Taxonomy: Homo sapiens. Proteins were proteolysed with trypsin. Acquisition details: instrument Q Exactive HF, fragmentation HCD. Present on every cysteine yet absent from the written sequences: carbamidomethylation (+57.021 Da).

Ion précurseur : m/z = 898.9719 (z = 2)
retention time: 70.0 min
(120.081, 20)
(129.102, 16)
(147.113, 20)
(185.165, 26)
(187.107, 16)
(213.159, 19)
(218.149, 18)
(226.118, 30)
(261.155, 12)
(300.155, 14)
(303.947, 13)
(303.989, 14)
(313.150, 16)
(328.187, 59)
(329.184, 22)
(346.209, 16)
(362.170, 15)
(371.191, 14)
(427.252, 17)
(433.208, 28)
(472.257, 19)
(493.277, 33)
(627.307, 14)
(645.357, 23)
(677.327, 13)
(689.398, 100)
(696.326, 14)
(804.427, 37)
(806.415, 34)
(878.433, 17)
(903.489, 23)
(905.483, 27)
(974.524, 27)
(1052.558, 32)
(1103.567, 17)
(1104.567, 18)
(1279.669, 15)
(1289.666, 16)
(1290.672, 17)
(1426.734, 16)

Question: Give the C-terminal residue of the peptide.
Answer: Lysine, K.

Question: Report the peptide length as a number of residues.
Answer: Peptide length = 16 residues.

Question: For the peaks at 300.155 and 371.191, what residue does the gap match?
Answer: The interval measures 71.036 and matches alanine (A), residue mass 71.037.

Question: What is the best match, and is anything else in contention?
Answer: PTTAFNLFVGNLNFNK
ID confidence: very strong, 99%

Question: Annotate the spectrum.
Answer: y(7) (806.415); y(9) (1052.558); y(8) (905.483); y(1) (147.113); immonium F (120.081); y(12) (1426.734); y(1)-H2O (129.102); y(11) (1279.669); b(3) (300.155); b(4) (371.191); y(2) (261.155)

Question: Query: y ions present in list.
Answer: y1, y2, y7, y8, y9, y11 and y12.

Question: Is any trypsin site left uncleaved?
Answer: No missed cleavages.

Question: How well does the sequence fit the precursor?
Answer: The m/z calculates to 898.9701, so the error is +2.0 ppm.